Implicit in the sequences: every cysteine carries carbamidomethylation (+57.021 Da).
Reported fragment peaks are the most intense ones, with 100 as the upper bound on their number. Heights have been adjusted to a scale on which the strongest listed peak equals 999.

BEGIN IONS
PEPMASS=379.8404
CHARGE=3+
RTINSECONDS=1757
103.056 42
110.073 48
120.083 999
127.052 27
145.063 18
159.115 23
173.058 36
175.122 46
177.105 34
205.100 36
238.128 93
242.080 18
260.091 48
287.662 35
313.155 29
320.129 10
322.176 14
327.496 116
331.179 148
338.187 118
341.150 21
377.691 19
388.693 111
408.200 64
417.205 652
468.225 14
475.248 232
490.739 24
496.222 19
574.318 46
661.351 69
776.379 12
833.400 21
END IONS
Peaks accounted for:
y1: 175.12
y3++: 238.13
y6++: 388.69
y3: 475.25
y6: 776.38
Match: MTEAETNWR (prob. 0.60); else something unlisted (prob. 0.40)
Observed mass: 1136.499 Da

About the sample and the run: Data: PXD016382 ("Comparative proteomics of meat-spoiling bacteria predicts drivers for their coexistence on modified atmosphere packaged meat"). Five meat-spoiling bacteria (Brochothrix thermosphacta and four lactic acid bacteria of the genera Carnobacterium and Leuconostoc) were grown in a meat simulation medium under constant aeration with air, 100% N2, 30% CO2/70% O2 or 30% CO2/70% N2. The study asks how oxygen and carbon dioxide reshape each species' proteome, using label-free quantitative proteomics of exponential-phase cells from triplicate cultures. Sample details: material: bacterial cells; medium: meat simulation medium; time: exponential growth phase. Digest: trypsin. Acquired on Q Exactive HF-X with HCD.